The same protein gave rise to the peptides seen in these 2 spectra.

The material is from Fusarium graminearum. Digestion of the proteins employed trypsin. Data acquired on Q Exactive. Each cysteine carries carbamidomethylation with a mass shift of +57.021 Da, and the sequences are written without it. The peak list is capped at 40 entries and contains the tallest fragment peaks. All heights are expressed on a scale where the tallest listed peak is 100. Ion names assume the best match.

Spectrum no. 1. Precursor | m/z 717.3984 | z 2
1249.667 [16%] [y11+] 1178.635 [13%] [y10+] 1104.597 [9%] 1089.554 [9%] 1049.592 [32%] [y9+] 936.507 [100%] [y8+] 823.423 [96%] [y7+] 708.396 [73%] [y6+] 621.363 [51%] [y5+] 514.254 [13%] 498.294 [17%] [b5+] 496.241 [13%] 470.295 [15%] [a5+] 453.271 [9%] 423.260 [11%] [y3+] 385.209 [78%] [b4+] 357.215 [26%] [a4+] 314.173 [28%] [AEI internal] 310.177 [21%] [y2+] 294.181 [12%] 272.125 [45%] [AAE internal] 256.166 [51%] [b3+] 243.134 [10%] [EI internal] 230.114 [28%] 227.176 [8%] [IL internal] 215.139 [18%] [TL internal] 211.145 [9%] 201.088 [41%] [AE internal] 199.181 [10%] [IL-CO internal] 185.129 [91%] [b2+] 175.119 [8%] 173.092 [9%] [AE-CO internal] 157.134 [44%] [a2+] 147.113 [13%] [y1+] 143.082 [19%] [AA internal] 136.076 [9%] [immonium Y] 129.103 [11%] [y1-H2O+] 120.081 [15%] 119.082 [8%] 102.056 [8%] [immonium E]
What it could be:
  IAAEILN[+0.9840]SPTLYK (confidence 0.99)

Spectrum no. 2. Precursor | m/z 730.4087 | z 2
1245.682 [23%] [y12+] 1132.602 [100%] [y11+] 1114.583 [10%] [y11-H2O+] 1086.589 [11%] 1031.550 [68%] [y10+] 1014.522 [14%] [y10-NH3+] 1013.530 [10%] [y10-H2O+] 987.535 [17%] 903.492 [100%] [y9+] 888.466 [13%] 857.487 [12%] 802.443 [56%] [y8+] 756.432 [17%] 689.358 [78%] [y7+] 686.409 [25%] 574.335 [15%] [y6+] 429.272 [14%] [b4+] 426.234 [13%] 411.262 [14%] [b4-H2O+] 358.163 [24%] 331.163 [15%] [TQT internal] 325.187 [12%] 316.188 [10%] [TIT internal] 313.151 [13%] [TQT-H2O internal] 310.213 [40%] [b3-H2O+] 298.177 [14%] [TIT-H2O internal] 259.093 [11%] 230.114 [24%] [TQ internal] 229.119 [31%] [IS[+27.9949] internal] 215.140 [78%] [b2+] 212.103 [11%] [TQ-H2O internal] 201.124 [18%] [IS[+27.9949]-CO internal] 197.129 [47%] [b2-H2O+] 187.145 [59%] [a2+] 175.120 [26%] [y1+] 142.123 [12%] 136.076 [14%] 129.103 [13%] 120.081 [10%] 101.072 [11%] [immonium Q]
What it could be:
  ITITQTIS[+27.9949]GTGALR (confidence 0.90)

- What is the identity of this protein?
  Aspartate aminotransferase (FUG_LOCUS296850, A0A4U9FAG3, Gibberella zeae).

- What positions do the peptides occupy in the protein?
  ITITQTISGTGALR (118-131), IAAEILNSPTLYK (318-330).

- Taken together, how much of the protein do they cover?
  6% coverage, from 27 of 422 residues.